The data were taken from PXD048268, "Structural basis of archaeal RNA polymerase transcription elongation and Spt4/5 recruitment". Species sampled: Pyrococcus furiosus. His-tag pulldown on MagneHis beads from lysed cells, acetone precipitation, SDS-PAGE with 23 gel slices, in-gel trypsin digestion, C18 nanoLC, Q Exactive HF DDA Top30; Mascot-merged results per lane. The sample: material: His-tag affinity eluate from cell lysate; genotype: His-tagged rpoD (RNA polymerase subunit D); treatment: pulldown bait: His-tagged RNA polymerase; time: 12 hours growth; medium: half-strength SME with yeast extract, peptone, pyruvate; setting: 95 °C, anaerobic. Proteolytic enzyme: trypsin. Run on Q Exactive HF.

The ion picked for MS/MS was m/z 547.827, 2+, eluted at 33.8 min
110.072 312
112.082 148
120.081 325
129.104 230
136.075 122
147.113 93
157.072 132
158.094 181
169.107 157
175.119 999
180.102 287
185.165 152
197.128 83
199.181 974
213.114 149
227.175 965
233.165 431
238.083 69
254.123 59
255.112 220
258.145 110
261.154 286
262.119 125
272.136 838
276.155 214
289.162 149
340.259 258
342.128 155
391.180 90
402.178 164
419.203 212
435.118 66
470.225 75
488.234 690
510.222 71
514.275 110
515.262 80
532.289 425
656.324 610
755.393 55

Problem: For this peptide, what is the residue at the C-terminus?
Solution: It is lysine (K).

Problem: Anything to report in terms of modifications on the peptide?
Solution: No, none.

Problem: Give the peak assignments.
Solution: 199.18 a2, 227.18 b2, 488.23 y4, 656.32 y6, 340.26 b3, 129.10 y1-H2O, 276.16 y2, 342.13 internal PDE, 258.15 y2-H2O, 147.11 y1, 391.18 y3, 470.23 y4-H2O, 510.22 internal PAPDE, 755.39 y7

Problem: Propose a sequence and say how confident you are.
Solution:
1. LILVPAPDEK (very strong)

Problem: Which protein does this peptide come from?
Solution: AAA family ATPase (PFDSM3638_04840, A0A5C0XP72), residues 707 to 716 (shared; other genes: 2).

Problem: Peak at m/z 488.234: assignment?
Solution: The peak at m/z 488.234 is assigned to y4, which represents the last 4 residues (PDEK), charge 1+.

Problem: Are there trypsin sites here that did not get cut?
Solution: The peptide contains none.